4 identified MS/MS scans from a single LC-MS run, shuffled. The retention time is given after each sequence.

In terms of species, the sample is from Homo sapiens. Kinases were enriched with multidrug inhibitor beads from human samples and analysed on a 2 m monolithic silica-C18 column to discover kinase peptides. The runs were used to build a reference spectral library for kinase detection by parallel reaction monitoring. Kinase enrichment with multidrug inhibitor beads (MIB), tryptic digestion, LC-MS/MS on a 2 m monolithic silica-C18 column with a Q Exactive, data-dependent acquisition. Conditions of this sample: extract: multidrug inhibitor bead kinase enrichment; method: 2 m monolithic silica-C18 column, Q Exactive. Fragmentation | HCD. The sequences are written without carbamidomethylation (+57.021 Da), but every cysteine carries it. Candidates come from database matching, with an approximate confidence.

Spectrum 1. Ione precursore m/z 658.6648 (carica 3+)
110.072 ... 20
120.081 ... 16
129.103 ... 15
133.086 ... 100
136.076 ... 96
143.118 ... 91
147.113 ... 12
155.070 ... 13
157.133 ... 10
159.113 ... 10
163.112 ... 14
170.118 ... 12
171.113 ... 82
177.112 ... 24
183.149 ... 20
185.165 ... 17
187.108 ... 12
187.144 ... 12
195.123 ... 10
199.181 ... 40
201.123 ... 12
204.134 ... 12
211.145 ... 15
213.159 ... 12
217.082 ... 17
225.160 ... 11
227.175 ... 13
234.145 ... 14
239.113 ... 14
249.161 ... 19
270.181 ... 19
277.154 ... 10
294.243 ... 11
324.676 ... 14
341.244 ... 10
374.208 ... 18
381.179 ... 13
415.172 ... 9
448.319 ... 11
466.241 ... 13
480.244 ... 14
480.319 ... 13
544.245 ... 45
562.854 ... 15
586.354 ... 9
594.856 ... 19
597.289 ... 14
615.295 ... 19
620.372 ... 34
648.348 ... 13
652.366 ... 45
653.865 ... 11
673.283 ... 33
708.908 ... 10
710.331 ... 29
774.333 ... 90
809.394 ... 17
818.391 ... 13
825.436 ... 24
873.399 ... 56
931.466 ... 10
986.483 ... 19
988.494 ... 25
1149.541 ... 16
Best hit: AVVSEEPIYIVTEYM[Oxidation]SK (secure)
Fragment ions:
- 136.076: Imm-Y
- 143.118: a2+
- 774.333: y6+
- 171.113: b2+
- 873.399: y7+
- 544.245: y4+
- 673.283: y5+
- 710.331: y6-CH4SO+
- 988.494: b9+
- 825.436: b8+
- 183.149: internal PI-CO
- 249.161: internal IY-CO
- 270.181: b3+
- 615.295: b6+
- 986.483: y8+
- 374.208: internal PIY
- 217.082: internal SE
- 185.165: internal IV-CO
- 809.394: y13++
- 1149.541: y9+
- 211.145: internal PI
- 129.103: y1-H2O+
- 480.244: y4-CH4SO+
- 234.145: y2+
- 597.289: b6-H2O+
- 381.179: y3+
- 147.113: y1+
- 201.123: internal VT
- 187.108: internal VS
- 213.159: internal IV
- 159.113: internal VS-CO
- 277.154: internal IY
Elution time: 295.6 minutes

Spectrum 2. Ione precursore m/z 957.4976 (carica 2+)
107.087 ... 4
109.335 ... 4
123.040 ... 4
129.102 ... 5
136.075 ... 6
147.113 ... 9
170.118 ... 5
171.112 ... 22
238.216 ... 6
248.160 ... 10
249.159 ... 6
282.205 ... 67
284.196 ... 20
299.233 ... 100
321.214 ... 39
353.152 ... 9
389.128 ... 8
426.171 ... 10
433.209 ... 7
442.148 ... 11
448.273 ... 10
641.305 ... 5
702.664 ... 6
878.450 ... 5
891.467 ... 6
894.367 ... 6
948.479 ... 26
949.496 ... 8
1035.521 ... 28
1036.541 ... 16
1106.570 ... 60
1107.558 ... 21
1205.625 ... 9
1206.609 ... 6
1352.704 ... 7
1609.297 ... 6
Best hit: VALYDFVASGDNTLSITK (secure)
Fragment ions:
- 1106.570: y11+
- 1035.521: y10+
- 948.479: p-H2O++
- 171.112: b2+
- 284.196: b3+
- 448.273: y4+
- 248.160: y2+
- 1205.625: y12+
- 147.113: y1+
- 1352.704: y13+
- 433.209: internal DFVA
- 136.075: Imm-Y
- 891.467: y8+
- 129.102: y1-H2O+
Elution time: 308.8 minutes

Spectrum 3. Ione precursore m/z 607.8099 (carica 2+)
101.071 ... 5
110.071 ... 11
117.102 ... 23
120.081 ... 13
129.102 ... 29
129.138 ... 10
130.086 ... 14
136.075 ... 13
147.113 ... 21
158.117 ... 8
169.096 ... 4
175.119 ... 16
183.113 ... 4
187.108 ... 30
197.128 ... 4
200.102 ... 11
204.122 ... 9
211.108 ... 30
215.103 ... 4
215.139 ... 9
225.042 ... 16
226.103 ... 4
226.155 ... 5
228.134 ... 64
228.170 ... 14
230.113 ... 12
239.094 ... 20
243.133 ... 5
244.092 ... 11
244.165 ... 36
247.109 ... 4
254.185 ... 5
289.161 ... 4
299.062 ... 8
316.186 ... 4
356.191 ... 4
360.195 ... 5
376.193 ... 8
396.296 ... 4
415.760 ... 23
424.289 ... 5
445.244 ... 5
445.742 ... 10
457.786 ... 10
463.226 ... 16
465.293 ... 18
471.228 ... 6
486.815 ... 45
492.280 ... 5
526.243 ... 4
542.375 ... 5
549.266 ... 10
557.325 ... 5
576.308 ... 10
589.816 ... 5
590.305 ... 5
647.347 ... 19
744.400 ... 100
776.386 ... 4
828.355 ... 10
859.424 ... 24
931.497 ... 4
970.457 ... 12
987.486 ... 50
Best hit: VQQDPALSSNR (secure)
Fragment ions:
- 744.400: y7+
- 228.134: b2+
- 987.486: y9+
- 211.108: b2-NH3+
- 859.424: y8+
- 647.347: y6+
- 463.226: y4+
- 175.119: y1+
- 970.457: y9-NH3+
- 244.092: internal QD
- 576.308: y5+
- 549.266: y10-H2O++
- 376.193: y3+
- 471.228: b4+
- 101.071: Imm-Q
- 289.161: y2+
- 356.191: b3+
- 169.096: internal PA
Elution time: 111.5 minutes

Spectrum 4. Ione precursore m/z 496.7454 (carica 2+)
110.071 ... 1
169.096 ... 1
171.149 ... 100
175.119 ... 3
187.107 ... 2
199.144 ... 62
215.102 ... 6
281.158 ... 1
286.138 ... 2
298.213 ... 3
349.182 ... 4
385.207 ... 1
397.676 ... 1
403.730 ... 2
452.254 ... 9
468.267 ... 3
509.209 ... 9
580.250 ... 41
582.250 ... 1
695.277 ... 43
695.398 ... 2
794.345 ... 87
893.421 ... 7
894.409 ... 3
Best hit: VVVDACSSR (secure)
Fragment ions:
- 171.149: a2+
- 794.345: y7+
- 199.144: b2+
- 695.277: y6+
- 580.250: y5+
- 509.209: y4+
- 893.421: y8+
- 215.102: internal VD
- 349.182: y3+
- 175.119: y1+
- 298.213: b3+
- 187.107: internal VD-CO
- 286.138: internal VDA
- 397.676: y7++
- 385.207: internal VVDA
Elution time: 105.1 minutes